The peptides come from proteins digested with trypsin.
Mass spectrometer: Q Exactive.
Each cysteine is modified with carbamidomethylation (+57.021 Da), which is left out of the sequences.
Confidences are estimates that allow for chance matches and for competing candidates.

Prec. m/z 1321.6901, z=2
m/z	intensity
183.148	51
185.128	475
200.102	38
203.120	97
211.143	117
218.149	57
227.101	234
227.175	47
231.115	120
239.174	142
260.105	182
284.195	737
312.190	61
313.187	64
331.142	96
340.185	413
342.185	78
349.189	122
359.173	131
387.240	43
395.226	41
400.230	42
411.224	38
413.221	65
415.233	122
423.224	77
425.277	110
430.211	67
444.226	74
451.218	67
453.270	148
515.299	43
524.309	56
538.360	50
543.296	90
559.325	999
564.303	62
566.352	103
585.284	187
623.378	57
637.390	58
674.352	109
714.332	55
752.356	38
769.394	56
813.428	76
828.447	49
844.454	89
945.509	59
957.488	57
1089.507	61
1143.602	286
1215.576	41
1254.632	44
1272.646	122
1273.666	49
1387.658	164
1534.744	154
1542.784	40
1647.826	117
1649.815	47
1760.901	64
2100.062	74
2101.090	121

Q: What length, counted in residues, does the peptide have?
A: 24 residues.

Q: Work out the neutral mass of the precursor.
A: Using (m/z − 1.00728) × 2, the mass is 2641.366 Da.

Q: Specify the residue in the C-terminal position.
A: Lysine (K).

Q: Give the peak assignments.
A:
218.149 → y2
349.189 → y3
559.325 → y5
674.352 → y6
844.454 → y8
945.509 → y9
1143.602 → y11
1272.646 → y12
1387.658 → y13
1534.744 → y14
1647.826 → y15
1760.901 → y16
2100.062 → y19
185.128 → b2
284.195 → b3
415.233 → b4
543.296 → b5
769.394 → b7
1254.632 → y12-H2O
752.356 → b7-NH3
387.240 → a4
515.299 → a5
183.148 → internal PL-CO
203.120 → internal VM-CO
211.143 → internal PL
227.101 → internal PE
227.175 → internal II
231.115 → internal VM
260.105 → internal MQ
340.185 → internal PEI
342.185 → internal PLM
359.173 → internal VMQ
413.221 → internal PLMA
453.270 → internal PEII
566.352 → internal PEIIL
585.284 → internal PTTGLD

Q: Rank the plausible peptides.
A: ALVMQPEIILFDEPTTGLDPLMAK
Reliability: very high

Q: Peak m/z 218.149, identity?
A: At m/z 218.149: y2, corresponding to the last 2 residues (AK), charge 1+.

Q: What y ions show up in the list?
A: y2, y3, y5, y6, y8, y9, y11, y12, y13, y14, y15, y16 and y19.

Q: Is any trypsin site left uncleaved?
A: No site was missed.

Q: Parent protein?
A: Toluene transporter subunit: ATP-binding component of ABC superfamily (yrbF, A0A0K2G874), residues 151 to 174.